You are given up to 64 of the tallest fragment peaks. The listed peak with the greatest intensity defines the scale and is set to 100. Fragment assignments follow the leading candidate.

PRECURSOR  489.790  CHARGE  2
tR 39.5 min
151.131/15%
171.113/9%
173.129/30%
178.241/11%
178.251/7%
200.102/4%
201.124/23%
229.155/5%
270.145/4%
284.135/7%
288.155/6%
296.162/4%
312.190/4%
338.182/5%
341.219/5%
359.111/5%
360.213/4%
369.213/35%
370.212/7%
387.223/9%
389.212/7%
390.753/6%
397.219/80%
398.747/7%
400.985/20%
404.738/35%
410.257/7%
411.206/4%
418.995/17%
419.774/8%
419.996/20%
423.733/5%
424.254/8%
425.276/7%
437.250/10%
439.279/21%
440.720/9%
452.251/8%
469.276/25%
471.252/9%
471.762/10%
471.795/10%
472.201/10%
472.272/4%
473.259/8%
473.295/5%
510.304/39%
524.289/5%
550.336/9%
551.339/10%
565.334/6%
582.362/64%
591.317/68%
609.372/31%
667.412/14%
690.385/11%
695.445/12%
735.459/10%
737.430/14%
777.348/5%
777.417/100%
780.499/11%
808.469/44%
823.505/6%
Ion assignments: 171.113 (b2+), 200.102 (internal AQ), 284.135 (y2+), 341.219 (internal QVL), 370.212 (b4+), 397.219 (y3+), 404.738 (y7++), 452.251 (b5-NH3+), 469.276 (b5+), 510.304 (y4+), 565.334 (b6-NH3+), 582.362 (b6+), 609.372 (y5+), 695.445 (b7+), 737.430 (y6+), 808.469 (y7+), 823.505 (b8+)
Peptide matches:
  AVAQVLLQH (confidence 0.99)
PTMs: none
Formula: C44H75N13O12
Calculated mass: 977.5658 Da
From protein: Protein NYNRIN (NYNRIN, Q9P2P1)
Protein positions: 1658-1666
Neutral mass: 977.565 Da
Probable co-eluting peptide: TPINKPPVL (2+), giving 312.190 (b3+), 425.276 (y4+), 667.412 (y6+), 780.499 (y7+)

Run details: The sample was obtained from Homo sapiens. Recorded for this sample: material: CD34-enriched hematopoietic progenitor cells from mobilized blood; clinical group: benign (no hematological malignancy); extract: HLA class I peptides (W6/32 immunoaffinity); method: nano-LC-MS/MS, Orbitrap Fusion Lumos, CID, positive. Sample preparation did not include digestion with a protease. The spectra were recorded with CID fragmentation.